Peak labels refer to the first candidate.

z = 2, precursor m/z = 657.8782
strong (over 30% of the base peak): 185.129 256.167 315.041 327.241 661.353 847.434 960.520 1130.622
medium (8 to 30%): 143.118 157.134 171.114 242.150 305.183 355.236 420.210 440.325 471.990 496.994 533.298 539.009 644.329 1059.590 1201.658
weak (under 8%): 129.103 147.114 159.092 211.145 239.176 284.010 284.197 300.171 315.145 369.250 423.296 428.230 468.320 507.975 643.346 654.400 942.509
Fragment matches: y(1) at 147.114; y(3) at 305.183; y(4) at 420.210; y(5) at 533.298; y(6) at 661.353; y(7) at 847.434; y(8) at 960.520; y(9) at 1059.590; y(10) at 1130.622; y(11) at 1201.658; b(2) at 185.129; b(3) at 256.167; b(4) at 355.236; b(5) at 468.320; b(6) at 654.400; y(1)-H2O at 129.103; y(6)-H2O at 643.346; y(6)-NH3 at 644.329; y(8)-H2O at 942.509; a(2) at 157.134; a(4) at 327.241; a(5) at 440.325; int. AV-CO at 143.118; int. AV at 171.114; int. QL at 242.150; int. AVL at 284.197; int. LW at 300.171; int. WQ at 315.145; int. LWQ at 428.230; immonium W at 159.092
Peptide candidates: {"LAAVLWQLN(+0.98)GTK": "confident, 99%"}
PTMs: deamidation on N9
Formula: C61H99N15O17
Precursor mass error: +5.7 ppm
Share of listed intensity explained: 87%
Bond coverage: 10 of 11
From protein: Interleukin-1 receptor-like 1 (IL1RL1, Q01638)
Location: 246-257
Species: Homo sapiens
Observed mass: 1313.742 Da

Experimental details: The material is from Homo sapiens. Which fragmentation method? HCD.